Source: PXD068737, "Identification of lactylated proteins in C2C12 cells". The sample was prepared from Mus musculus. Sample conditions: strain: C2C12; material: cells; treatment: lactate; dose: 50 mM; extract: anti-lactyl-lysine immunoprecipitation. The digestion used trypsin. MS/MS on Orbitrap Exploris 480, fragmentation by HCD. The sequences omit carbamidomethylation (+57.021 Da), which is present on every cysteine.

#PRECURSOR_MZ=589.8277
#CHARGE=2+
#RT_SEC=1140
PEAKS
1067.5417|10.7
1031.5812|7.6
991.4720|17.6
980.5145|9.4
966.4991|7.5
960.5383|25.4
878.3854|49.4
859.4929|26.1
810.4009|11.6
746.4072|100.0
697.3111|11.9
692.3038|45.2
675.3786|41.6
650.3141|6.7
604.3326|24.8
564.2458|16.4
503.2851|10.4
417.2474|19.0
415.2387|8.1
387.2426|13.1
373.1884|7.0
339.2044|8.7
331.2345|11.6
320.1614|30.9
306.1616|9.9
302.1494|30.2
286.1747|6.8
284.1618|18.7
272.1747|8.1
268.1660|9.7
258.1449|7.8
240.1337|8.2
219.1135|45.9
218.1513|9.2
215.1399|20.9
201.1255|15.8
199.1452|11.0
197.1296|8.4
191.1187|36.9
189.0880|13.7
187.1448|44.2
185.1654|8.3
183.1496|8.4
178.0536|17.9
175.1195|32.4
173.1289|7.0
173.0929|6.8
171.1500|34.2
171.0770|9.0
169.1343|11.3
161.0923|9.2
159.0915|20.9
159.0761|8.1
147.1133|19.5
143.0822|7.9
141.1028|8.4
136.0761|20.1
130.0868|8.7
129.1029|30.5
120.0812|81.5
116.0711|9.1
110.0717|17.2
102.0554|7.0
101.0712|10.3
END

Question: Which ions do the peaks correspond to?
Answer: F immonium at 120.0812, y1-H2O at 129.1029, y1-NH3 at 130.0868, int AA at 143.0822, y1 at 147.1133, int TG at 159.0761, int AT at 173.0929, int TI-CO at 187.1448, a2 at 191.1187, int TI-H2O at 197.1296, y2-NH3 at 201.1255, int TI at 215.1399, y2 at 218.1513, b2 at 219.1135, int ATI-H2O at 268.1660, int ATI at 286.1747, b3-H2O at 302.1494, b3 at 320.1614, y3 at 331.2345, b4-H2O at 415.2387, y5 at 503.2851, y6 at 604.3326, y8 at 746.4072, y9 at 859.4929, y10 at 960.5383, y11 at 1031.5812

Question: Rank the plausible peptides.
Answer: FATIAATGDLAK
Match probability: 99%

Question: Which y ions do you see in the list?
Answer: y1, y2, y3, y5, y6, y8, y9, y10 and y11.